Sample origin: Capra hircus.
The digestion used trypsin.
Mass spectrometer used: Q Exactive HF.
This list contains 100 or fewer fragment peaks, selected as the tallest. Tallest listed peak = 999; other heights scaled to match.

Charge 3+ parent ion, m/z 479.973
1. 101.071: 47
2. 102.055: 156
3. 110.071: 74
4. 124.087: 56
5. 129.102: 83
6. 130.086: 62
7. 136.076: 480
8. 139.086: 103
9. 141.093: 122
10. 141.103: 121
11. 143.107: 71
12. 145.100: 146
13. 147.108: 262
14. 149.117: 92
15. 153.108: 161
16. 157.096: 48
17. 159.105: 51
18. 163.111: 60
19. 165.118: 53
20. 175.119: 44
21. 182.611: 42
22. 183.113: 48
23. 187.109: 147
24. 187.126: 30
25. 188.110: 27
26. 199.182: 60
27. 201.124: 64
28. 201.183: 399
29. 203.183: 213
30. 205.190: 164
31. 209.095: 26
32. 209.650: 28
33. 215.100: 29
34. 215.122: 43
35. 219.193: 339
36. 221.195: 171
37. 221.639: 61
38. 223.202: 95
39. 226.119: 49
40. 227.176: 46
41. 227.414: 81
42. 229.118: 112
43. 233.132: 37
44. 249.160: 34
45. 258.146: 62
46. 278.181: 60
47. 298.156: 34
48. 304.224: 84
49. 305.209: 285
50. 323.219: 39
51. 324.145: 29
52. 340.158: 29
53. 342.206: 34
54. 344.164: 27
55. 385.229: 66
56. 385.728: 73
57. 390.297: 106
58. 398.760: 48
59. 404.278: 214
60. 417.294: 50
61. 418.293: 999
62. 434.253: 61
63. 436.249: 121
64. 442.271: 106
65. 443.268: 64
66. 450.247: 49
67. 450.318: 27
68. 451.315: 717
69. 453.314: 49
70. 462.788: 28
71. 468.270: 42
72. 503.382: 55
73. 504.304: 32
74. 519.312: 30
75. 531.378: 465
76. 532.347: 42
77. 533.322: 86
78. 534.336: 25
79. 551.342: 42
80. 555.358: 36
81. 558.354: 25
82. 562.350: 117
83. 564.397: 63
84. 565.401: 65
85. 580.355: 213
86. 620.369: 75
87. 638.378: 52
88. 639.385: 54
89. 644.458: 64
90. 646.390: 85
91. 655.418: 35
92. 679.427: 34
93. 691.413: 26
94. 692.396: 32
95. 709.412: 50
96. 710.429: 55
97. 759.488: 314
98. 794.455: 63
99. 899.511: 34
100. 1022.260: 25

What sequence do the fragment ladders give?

The precursor ion at m/z 479.973 carries charge 3+, so its neutral mass is 1436.897 Da.

Take water plus a proton (19.018) as the start and read the y series from the C-terminus:
y1 451.315: +432.297 = K(+304.21)
y2 580.355: +129.040 = E
y3 679.427: +99.072 = V
y4 794.455: +115.028 = D
Subtracting the last y ion from MH+: 643.45 = a gap that this step does not resolve

Reading the b ions from the N-terminus, with a proton (1.007) as the start:
b1 418.293: +417.286 = L/I with the terminal +304.21
b2 531.378: +113.085 = L/I
b3 644.458: +113.080 = L/I
b4 759.488: +115.030 = D
From the last b ion to the whole peptide (MH+ - H2O): 660.41 = a gap that this step does not resolve

(itraq8)-LILDVEK(itraq8), calculated mass 1436.906 Da, is the peptide that was matched. These steps cannot tell L from I.

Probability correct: 0.98
Annotation: b(1) = 418.29 | y(1) = 451.32 | b(2) = 531.38 | b(4) = 759.49 | intact tag = 305.21 | y(2) = 580.36 | imm E = 102.06 | y(2)-H2O = 562.35 | a(1) = 390.30 | b(3) = 644.46 | y(4) = 794.46 | a(2) = 503.38 | y(3) = 679.43